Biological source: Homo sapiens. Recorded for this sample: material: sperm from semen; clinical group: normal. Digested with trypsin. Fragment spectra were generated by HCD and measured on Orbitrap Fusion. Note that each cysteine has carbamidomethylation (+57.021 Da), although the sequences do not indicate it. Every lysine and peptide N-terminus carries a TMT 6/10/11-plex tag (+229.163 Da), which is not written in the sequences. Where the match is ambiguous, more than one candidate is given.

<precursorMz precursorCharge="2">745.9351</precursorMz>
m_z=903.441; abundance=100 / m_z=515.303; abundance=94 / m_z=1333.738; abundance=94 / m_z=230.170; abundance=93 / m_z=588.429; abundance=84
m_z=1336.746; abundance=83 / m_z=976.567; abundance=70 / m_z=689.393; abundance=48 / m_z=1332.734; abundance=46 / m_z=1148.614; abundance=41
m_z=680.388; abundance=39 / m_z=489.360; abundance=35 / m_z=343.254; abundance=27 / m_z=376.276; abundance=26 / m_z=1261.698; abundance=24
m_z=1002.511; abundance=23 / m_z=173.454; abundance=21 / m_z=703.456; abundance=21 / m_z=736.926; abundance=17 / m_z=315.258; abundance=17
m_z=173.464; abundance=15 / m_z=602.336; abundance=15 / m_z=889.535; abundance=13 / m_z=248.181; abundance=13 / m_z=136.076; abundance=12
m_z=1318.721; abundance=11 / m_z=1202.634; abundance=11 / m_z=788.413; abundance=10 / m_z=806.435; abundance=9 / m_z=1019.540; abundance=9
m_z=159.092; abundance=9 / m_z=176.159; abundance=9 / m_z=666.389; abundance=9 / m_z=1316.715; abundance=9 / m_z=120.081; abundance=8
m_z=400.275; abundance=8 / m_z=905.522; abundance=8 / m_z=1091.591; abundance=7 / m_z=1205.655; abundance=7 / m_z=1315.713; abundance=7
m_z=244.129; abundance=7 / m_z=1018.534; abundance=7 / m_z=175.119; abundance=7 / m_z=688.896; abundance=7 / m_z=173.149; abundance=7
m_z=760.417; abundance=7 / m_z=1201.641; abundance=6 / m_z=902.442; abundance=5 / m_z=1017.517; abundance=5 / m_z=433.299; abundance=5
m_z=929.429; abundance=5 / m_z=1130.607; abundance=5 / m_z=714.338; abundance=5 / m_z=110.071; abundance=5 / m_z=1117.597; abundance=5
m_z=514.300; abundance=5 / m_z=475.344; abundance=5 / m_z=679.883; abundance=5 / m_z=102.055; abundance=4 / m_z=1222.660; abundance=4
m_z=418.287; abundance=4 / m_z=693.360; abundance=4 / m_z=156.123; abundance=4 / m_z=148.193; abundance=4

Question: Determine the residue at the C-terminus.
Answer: The residue is leucine or isoleucine (L/I).

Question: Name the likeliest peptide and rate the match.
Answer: LGDSWDVKL
Chance of being right: 0.99

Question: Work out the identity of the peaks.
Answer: y2 +KL (489.360), y3 +V (588.429), y4 +D (703.456), y5 +W (889.535), y6 +S (976.567), y7 +D (1091.591), y8 +G (1148.614), b1 +L (343.254), b2 +G (400.275), b3 +D (515.303), b4 +S (602.336), b5 +W (788.413), b6 +D (903.441), b7 +V (1002.511), b8^2 +K (680.388), y8-18 (1130.607), a1 (315.258), a5 (760.417), parent-18^2 (736.926), imm(W) (159.092), tag ion (230.170)

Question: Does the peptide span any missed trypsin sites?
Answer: n = 1; after K8.

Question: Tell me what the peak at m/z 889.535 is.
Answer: The peak at m/z 889.535 comes from y5, that is, the last 5 residues (WDVKL), charge 1+.

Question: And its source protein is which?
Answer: Pancreatic adenocarcinoma up-regulated factor (ZG16B, Q96DA0), residues 57 to 65.

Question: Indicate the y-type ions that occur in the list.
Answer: y2, y3, y4, y5, y6, y7 and y8.